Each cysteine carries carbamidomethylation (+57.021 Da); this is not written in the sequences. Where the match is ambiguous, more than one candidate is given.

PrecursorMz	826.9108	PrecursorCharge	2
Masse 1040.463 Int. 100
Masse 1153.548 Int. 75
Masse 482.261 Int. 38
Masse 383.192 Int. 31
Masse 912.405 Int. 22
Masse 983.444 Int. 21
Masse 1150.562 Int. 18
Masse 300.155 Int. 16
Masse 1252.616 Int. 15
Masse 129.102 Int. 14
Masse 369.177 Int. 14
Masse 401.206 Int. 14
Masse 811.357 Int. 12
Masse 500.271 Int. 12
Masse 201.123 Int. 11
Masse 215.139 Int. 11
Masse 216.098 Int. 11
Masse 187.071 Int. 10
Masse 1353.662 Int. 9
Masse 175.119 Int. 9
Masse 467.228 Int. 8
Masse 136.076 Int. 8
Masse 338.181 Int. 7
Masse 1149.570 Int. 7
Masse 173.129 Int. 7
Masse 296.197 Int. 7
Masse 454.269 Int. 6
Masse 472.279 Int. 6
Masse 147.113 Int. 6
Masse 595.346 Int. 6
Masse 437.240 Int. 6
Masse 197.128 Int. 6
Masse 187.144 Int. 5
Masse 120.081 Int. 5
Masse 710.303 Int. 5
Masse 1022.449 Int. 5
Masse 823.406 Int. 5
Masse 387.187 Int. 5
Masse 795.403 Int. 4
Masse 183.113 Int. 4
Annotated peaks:
ion	m/z
y1 +R	175.119
y2 +Y	338.181
y3 +E	467.228
y5 +QD	710.303
y6 +T	811.357
y7 +T	912.405
y8 +A	983.444
y9 +G	1040.463
y10 +I	1153.548
y11 +V	1252.616
y12 +T	1353.662
b2 +GE	187.071
b3 +I	300.155
b4 +T	401.206
b5 +V	500.271
y9-H2O	1022.449
b4-H2O	383.192
b5-H2O	482.261
b6-H2O	595.346
a5	472.279
int. TV-CO	173.129
int. TV-H2O	183.113
int. IT-CO	187.144
int. IT-H2O	197.128
int. TV	201.123
int. IT	215.139
Imm-Y	136.076
Interpretation: GEITVIGATTQDEYR - 99%
Formula: C70H113N19O27; Calculated monoisotopic mass: 1651.8053 Da; Intensity explained: 81%; Cleavages seen: 12 of 14; Observed mass: 1651.807 Da; Order not shown by the fragments: G1-E2, Q11-D12

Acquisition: Enzyme used for proteolysis: trypsin.